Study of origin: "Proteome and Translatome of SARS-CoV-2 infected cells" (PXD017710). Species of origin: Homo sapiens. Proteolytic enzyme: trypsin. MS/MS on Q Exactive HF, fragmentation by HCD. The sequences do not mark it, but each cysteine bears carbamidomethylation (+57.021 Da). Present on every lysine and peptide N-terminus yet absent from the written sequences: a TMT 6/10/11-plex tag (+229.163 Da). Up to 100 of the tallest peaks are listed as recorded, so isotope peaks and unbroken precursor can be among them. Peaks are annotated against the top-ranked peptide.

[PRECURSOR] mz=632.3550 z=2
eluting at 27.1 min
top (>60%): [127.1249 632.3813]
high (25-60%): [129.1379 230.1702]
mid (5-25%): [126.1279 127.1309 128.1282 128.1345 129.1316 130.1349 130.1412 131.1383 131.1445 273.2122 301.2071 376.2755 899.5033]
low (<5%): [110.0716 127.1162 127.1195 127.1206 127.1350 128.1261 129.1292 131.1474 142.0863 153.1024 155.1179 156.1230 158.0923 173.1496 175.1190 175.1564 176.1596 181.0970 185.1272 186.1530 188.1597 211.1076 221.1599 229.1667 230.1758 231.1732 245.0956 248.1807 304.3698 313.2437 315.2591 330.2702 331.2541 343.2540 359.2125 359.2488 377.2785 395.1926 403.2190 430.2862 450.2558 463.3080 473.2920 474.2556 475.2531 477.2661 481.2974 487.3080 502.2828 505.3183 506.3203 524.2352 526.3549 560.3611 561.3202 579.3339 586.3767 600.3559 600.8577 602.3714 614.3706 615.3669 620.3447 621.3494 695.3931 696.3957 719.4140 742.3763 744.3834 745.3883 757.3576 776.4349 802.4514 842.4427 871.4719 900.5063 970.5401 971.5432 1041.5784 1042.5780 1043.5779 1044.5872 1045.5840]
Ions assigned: 376.2755 y1; 505.3183 y2; 620.3447 y3; 719.4140 y4; 301.2071 b1; 359.2488 y1-NH3; 487.3080 y2-H2O; 802.4514 y5-CH4SO; 899.5033 y6-CH4SO; 481.2974 b3-CH4SO; 695.3931 b5-CH4SO; 273.2122 a1; 600.3559 p-CH4SO++; 230.1702 whole tag; 126.1279 reporter; 127.1195 reporter; 127.1206 reporter; 127.1249 reporter; 127.1309 reporter; 127.1350 reporter; 128.1261 reporter; 128.1282 reporter; 128.1345 reporter; 129.1292 reporter; 129.1316 reporter; 129.1379 reporter; 130.1349 reporter; 130.1412 reporter; 131.1383 reporter; 131.1445 reporter; 131.1474 reporter; 231.1732 whole tag isotope; 377.2785 y1 isotope; 506.3203 y2 isotope; 600.8577 p-CH4SO++ isotope; 621.3494 y3 isotope; 696.3957 b5-CH4SO isotope; 900.5063 y6-CH4SO isotope
Best candidate: APM[Oxidation]VDEK (confidence 99%)
Error: +0.7 ppm; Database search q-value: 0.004; Precursor neutral mass: 1262.695 Da